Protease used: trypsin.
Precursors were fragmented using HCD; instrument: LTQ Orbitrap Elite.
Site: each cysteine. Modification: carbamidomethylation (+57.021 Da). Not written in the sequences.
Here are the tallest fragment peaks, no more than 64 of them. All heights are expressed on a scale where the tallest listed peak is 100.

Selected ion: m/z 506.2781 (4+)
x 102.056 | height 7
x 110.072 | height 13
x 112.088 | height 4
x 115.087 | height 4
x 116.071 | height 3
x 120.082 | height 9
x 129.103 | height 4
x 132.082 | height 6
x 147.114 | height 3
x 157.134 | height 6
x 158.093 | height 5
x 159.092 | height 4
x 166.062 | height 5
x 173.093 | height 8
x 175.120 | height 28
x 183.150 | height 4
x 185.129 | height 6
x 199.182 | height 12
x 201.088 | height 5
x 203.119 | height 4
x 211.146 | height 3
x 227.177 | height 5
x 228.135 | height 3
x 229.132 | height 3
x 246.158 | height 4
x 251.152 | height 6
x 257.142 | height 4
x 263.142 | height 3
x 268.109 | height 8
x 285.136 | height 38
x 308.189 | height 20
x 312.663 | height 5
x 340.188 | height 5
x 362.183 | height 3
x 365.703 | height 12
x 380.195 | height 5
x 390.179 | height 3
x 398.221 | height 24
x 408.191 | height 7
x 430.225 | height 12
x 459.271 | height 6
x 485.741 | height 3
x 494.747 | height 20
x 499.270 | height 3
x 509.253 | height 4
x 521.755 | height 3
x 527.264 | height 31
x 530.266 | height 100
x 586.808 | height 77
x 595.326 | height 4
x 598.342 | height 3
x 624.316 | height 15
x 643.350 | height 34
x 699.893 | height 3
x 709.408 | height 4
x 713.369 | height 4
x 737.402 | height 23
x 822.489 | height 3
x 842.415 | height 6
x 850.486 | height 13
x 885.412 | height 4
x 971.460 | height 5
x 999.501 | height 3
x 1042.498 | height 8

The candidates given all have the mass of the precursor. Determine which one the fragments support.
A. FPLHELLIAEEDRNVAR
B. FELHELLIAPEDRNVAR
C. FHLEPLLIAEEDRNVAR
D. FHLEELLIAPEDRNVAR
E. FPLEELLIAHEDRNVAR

Option: C; peptide: FHLEPLLIAEEDRNVAR. b and y ions matched to peaks: 15 for A, 8 for B, 18 for C, 10 for D and 6 for E.

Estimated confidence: 0.99
Labelled peaks:
  530.266 y9++
  586.808 y10++
  285.136 b2
  643.350 y11++
  527.264 b4
  175.120 y1
  398.221 b3
  737.402 b6
  494.747 y8++
  308.189 y5++
  624.316 b5
  110.072 imm. H
  850.486 b7
  199.182 int(LL-CO)
  430.225 y7++
  365.703 y6++
  120.082 imm. F
  1042.498 y9-NH3
  173.093 int(AE-CO)
  102.056 imm. E
  842.415 y7-NH3
  157.134 int(IA-CO)
  459.271 y4
  251.152 int(HL)
  185.129 int(IA)
  201.088 int(AE)
  312.663 b5++
  158.093 y1-NH3
  971.460 y8-NH3
  380.195 int(HLE)
  227.177 int(LL)
  340.188 int(LEP)
  246.158 y2
  257.142 a2
  112.088 imm. R-NH3
  713.369 y6-NH3
  183.150 int(PL-CO)
  709.408 a6
  509.253 b4-H2O
  229.132 y2-NH3
  211.146 int(PL)
  362.183 int(HLE-H2O)
  521.755 y9-NH3++
  499.270 a4
  485.741 y8-H2O++
  598.342 y5-NH3
  699.893 y12++
  822.489 a7